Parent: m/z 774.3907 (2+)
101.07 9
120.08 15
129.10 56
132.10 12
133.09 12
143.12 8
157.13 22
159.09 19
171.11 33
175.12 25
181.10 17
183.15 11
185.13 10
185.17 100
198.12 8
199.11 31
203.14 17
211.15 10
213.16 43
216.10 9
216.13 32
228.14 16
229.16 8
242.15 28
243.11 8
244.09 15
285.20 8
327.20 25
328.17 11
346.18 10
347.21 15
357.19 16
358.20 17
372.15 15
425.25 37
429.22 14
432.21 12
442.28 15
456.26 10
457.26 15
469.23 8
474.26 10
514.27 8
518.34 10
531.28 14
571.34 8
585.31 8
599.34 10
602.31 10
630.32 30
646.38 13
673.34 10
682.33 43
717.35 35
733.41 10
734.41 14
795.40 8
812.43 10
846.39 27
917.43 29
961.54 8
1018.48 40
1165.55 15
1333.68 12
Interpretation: ALPTFTAESPADATR, probability 0.99
Modified residues: none
Chemical formula: C67H106N18O24
Backbone bonds with an ion: 9 of 14
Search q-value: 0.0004
Precursor neutral mass: 1546.767 Da
Stretches of unproven order: A1-L2, P3-T4, P10-D12, A13-T14
Marked peaks:
* 175.12 = y1
* 347.21 = y3
* 630.32 = y6
* 717.35 = y7
* 846.39 = y8
* 917.43 = y9
* 1018.48 = y10
* 1165.55 = y11
* 682.33 = y13++
* 185.13 = b2
* 157.13 = a2
* 328.17 = int(PTF-H2O)
* 346.18 = int(PTF)
* 120.08 = imm F

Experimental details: Taxon: Marchantia polymorpha. The study sets up miniTurbo-based proximity biotin labelling in the liverwort Marchantia polymorpha, using the plasma membrane SNARE proteins MpSYP12A and MpSYP13B as baits. Streptavidin pulldowns are compared with a Myc co-immunoprecipitation approach to identify candidate interactors of each SNARE. The peptides come from proteins digested with trypsin. Spectra were recorded on Q Exactive using HCD fragmentation.